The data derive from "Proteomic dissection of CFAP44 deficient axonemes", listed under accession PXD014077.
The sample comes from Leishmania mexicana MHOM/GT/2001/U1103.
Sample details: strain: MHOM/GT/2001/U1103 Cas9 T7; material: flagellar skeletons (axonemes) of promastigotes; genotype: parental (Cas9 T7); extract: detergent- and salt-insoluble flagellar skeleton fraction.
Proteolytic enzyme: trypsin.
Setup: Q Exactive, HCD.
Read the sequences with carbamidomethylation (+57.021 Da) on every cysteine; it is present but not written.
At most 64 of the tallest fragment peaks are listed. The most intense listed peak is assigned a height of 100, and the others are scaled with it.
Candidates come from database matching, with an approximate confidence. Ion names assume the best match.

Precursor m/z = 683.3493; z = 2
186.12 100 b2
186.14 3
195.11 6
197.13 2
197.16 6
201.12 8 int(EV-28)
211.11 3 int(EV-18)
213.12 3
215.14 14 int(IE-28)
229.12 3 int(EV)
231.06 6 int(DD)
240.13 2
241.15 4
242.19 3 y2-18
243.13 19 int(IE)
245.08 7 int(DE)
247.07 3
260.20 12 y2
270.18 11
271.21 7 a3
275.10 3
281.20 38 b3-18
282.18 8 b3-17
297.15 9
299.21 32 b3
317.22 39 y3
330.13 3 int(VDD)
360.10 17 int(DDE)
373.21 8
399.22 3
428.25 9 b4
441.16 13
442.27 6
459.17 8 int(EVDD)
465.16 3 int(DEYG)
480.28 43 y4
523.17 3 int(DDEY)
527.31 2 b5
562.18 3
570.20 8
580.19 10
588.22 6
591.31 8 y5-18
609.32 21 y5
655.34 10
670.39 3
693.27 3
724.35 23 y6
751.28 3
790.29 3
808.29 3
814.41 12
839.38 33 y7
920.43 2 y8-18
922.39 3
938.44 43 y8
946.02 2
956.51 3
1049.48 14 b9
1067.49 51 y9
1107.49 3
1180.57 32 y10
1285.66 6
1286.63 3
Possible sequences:
1. GKIEVDDEYGLK - confident, 99%
Theoretical neutral mass: 1364.6824 Da | Matched intensity: 79% | Cleavages seen: 9 of 11 | Protein: NOT2/NOT3/NOT5 C-terminal domain-containing protein (LMXM_12_0350, E9ANW2) | Position in protein: 303-314 | Protein's organism: Leishmania mexicana | Neutral mass: 1364.684 Da